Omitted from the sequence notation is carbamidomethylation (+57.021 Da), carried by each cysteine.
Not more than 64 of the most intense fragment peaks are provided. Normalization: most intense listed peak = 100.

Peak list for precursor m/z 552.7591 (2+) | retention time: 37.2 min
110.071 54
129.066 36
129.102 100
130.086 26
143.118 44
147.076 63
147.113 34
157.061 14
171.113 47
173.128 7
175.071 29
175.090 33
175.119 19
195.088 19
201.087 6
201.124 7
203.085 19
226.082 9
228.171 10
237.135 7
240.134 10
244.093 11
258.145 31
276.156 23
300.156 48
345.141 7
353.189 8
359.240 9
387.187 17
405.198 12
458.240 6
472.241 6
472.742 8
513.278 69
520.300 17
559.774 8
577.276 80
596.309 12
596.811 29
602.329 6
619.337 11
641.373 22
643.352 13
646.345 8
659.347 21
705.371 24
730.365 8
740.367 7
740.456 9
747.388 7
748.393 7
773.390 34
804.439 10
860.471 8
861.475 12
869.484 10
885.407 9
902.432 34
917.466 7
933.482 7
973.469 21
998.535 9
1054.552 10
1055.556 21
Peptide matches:
  MAENGNEALR - almost certain
Modified residues: none
Precursor error: +0.6 ppm
Cleavages seen: 7 of 9
Precursor neutral mass: 1103.504 Da
Stretches of unproven order: N6-E7, A8-L9
Annotation:
175.12 y1
359.24 y3
602.33 y5
659.35 y6
773.39 y7
902.43 y8
973.47 y9
203.09 b2
885.41 y8-NH3
175.09 a2

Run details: Protease used: trypsin. Mass spectrometer Orbitrap Exploris 480, fragmentation HCD.